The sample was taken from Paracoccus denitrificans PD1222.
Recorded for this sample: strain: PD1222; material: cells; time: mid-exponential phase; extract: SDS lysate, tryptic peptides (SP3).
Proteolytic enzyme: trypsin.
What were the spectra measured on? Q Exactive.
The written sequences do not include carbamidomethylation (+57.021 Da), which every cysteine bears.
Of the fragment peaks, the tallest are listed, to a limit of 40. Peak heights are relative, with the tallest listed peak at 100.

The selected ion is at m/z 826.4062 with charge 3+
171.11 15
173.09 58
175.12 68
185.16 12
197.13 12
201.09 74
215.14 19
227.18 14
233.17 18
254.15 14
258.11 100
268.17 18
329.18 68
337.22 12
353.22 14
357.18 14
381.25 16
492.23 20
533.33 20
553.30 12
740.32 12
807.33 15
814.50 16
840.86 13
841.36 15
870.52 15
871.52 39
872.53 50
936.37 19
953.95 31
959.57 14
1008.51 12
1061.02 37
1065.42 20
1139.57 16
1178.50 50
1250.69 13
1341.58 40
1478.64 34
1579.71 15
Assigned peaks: 173.09 (a2+), 175.12 (y1+), 197.13 (internal TI-H2O), 201.09 (b2+), 215.14 (internal TI), 227.18 (internal II), 258.11 (b3+), 329.18 (a4+), 357.18 (b4+), 492.23 (y4+), 553.30 (b6-H2O+), 807.33 (y7+), 840.86 (y14++), 841.36 (y14++ isotope), 936.37 (y8+), 953.95 (y16++), 1061.02 (y18++), 1065.42 (y9+), 1178.50 (y10+), 1341.58 (y11+), 1478.64 (y12+)
Call: AEGVTIILTTHYLEEAEDMADR
Conf.: 0.90
PTMs: none | Chemical formula: C106H169N27O39S | Share of listed intensity explained: 68% | Bonds covered: 13 of 21 | Source protein: ABC transporter related protein (Pden_2014, A1B3L2) | Measured neutral mass: 2476.197 Da